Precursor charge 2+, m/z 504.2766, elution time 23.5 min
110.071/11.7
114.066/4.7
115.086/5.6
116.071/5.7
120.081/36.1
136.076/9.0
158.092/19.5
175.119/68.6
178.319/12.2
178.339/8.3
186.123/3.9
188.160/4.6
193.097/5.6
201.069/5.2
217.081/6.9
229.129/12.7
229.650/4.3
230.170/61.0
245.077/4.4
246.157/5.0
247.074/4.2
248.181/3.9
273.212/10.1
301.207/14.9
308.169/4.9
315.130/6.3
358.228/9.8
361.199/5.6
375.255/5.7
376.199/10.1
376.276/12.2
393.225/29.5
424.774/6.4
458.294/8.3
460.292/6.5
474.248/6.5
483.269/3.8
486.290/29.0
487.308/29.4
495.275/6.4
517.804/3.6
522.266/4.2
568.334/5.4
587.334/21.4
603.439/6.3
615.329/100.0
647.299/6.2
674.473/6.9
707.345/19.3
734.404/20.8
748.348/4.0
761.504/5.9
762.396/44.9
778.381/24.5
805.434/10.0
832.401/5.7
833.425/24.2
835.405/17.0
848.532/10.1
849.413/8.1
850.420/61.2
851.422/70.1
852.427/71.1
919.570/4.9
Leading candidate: (+229.16)-AGQEFAR
Conf.: confident, 99%
Calculated mass: 1006.5399 Da
Precursor error: -1.2 ppm
Cleavages seen: 6 of 6
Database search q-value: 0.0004
Source protein: Protein O-glucosyltransferase 2 (POGLUT2, Q6UW63)
Residues: 438-444
Protein's organism: Homo sapiens
Measured neutral mass: 1006.539 Da
Residues whose order the peaks leave open: none
Fragment matches:
m/z 120.081: imm. F
m/z 158.092: y1-NH3
m/z 175.119: y1
m/z 229.129: y2-NH3
m/z 230.170: tag ion
m/z 246.157: y2
m/z 273.212: a1
m/z 301.207: b1
m/z 315.130: int. GQE
m/z 358.228: b2
m/z 376.199: y3-NH3
m/z 393.225: y3
m/z 458.294: a3
m/z 486.290: b3
m/z 495.275: precursor-H2O(2+)
m/z 522.266: y4
m/z 587.334: a4
m/z 615.329: b4
m/z 707.345: y6
m/z 734.404: a5
m/z 762.396: b5

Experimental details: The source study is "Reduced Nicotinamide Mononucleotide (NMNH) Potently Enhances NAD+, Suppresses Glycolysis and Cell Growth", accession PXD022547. Sample from Homo sapiens. Sample conditions: material: cultured cells. Protease: trypsin. Instrument used: Orbitrap Fusion Lumos. Fragmentation used: HCD.